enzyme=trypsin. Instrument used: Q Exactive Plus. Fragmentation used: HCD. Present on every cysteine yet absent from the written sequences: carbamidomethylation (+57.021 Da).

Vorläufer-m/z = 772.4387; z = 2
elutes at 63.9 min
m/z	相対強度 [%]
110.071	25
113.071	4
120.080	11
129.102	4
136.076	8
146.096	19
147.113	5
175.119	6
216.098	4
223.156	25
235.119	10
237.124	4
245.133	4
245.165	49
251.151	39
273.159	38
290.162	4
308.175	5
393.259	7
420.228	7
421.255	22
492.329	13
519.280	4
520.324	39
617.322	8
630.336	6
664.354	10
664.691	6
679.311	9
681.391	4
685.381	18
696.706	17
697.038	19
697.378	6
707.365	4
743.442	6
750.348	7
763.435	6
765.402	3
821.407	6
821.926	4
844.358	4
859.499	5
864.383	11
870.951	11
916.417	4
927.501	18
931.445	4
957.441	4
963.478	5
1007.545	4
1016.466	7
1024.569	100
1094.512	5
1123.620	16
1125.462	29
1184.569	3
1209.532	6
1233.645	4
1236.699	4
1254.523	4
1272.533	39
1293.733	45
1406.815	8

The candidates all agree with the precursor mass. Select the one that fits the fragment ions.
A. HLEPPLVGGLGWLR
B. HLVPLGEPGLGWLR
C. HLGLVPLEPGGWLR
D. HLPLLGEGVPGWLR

HLGLVPLEPGGWLR (C). b and y ion matches: 5 for A, 6 for B, 13 for C and 5 for D.

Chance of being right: 0.99
Peak labels: H immonium 110.071, y1 175.119, a2 223.156, b2 251.151, b3-H2O 290.162, b3 308.175, a4 393.259, b4 421.255, a5 492.329, b5 520.324, y6 685.381, precursor-H2O++ 763.435, b8 859.499, y8 927.501, y9-NH3 1007.545, y9 1024.569, y10 1123.620, y11 1236.699, y12 1293.733, y13 1406.815